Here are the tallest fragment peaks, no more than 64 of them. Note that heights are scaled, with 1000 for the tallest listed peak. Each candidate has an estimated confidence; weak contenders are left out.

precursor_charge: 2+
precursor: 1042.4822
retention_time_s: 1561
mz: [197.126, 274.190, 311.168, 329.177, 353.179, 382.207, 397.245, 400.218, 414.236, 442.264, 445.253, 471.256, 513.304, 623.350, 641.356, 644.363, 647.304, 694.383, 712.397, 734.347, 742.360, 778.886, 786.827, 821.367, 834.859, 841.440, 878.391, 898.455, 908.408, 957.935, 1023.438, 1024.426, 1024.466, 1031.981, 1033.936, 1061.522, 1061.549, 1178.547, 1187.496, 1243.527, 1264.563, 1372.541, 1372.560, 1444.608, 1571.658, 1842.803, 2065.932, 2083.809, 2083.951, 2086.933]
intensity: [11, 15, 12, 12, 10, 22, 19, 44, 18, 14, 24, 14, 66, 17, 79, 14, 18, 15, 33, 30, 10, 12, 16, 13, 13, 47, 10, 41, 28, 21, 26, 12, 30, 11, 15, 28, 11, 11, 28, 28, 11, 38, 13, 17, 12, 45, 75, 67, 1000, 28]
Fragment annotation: 274.190 [y2], 445.253 [y4], 647.304 [y6], 734.347 [y7], 821.367 [y8], 908.408 [y9], 1023.438 [y10], 1243.527 [y12], 1372.560 [y13], 1571.658 [y15], 878.391 [y17^2+], 1842.803 [y18], 329.177 [b4], 400.218 [b5], 513.304 [b6], 641.356 [b7], 712.397 [b8], 841.440 [b9], 898.455 [b10], 1061.522 [b11], 311.168 [b4-H2O], 382.207 [b5-H2O], 623.350 [b7-H2O], 694.383 [b8-H2O], 2083.951 [precursor]
Rank 1: VAASALQAEGYDSSSSDGNVR (confidence 0.99)
Elemental formula: C84H134N26O36
Theoretical neutral mass: 2082.9454 Da
Error: +2.1 ppm
Intensity explained: 76%
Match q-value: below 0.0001

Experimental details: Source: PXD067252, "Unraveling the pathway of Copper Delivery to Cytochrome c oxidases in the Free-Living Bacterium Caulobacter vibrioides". The origin of the sample is Caulobacter vibrioides NA1000. Recorded for this sample: strain: NA1000; material: whole cells. Digested with trypsin. The instrument was timsTOF Pro.